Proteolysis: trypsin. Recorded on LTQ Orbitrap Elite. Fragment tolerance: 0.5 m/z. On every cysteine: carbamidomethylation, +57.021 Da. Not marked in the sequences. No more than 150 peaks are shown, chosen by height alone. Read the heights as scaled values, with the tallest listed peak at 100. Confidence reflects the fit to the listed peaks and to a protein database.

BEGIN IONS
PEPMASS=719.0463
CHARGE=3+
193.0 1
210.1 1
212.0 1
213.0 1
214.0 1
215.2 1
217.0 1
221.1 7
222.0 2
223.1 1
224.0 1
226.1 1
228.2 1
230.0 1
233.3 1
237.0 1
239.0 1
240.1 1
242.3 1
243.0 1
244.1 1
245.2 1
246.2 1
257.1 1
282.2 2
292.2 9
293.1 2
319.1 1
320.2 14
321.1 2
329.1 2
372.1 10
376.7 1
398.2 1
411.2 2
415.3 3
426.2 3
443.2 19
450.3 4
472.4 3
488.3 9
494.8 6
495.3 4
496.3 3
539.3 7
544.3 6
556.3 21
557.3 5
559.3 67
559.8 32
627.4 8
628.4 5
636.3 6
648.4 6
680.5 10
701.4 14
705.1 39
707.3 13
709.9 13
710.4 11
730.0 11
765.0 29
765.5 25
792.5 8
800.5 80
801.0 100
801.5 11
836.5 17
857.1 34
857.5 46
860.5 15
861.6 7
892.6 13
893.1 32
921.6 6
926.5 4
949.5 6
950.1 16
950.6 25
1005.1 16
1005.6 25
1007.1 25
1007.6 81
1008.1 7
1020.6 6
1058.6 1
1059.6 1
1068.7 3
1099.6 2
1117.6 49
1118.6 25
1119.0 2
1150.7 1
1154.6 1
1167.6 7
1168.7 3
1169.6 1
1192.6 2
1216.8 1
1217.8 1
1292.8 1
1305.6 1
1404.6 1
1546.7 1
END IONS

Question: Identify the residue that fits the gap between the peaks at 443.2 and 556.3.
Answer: With a residue mass of 113.1, leucine or isoleucine (L/I) matches the gap of 113.1.

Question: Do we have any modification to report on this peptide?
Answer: Yes, this peptide has carbamylation on the N-terminus.

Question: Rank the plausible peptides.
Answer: [Carbamyl]-VNDAIAAVEAAVKGEDVEAIK
Estimated confidence: 0.85

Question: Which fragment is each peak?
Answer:
y16++	800.5
y5+	559.3
y17++	857.1
y15++	765.0
y20++	1007.1
b5+	556.3
b4+	443.2
y19++	950.1
b20++	1005.1
y8+	860.5
y18++	892.6
b3+	372.1
b6+	627.4
y8+ isotope	861.6
b5-NH3+	539.3
b12+	1167.6
b13++	648.4
y9++	494.8
y10++	544.3
b5+ isotope	557.3
b9+	926.5
b11+	1068.7
b12+ isotope	1168.7
b4-NH3+	426.2
a4+	415.3

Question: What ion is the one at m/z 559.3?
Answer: m/z 559.3 is due to y5+, that is, the last 5 residues (VEAIK), charge 1+.

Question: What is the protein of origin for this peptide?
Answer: Chaperone protein DnaK (dnaK, A0A1E7YMD0), residues 564 to 584.

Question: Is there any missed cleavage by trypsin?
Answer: 1 missed, following K13.